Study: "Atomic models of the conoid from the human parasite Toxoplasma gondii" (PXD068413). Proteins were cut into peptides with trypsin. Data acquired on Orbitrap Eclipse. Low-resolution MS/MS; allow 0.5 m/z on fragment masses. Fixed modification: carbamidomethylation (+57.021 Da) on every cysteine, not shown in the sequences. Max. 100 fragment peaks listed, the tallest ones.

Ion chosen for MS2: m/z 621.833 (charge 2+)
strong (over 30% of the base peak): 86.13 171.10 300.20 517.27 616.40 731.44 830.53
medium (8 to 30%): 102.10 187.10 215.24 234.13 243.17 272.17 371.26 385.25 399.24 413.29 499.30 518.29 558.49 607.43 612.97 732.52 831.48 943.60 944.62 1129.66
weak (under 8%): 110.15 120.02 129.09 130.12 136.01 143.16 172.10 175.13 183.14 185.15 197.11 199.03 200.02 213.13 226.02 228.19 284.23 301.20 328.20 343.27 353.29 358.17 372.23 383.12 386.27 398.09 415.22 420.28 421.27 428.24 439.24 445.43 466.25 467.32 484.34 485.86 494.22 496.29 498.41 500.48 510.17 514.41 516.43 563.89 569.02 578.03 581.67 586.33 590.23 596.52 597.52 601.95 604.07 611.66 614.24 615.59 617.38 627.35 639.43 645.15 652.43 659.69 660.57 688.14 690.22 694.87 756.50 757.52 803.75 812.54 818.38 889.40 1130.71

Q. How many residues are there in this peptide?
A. It has 12 residues.

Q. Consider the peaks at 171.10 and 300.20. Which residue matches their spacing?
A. The difference is 129.10, which corresponds to glutamate (E), residue mass 129.04.

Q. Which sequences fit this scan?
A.
#1 LGEIVDVPGESK: firm

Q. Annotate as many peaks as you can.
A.
* 234.13 = y2
* 420.28 = y4
* 517.27 = y5
* 616.40 = y6
* 731.44 = y7
* 830.53 = y8
* 943.60 = y9
* 1129.66 = y11
* 171.10 = b2
* 300.20 = b3
* 413.29 = b4
* 627.35 = b6
* 499.30 = y5-H2O
* 812.54 = y8-H2O
* 143.16 = a2
* 272.17 = a3
* 385.25 = a4
* 484.34 = a5
* 612.97 = p-H2O++
* 500.48 = y5-H2O iso1
* 518.29 = y5 iso1
* 617.38 = y6 iso1
* 732.52 = y7 iso1
* 831.48 = y8 iso1
* 944.62 = y9 iso1
* 1130.71 = y11 iso1

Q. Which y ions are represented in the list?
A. y2, y4, y5, y6, y7, y8, y9 and y11.

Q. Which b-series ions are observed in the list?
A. b2, b3, b4 and b6.

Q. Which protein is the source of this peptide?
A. KH domain protein (TGME49_280370, S8GMW2), residues 215 to 226.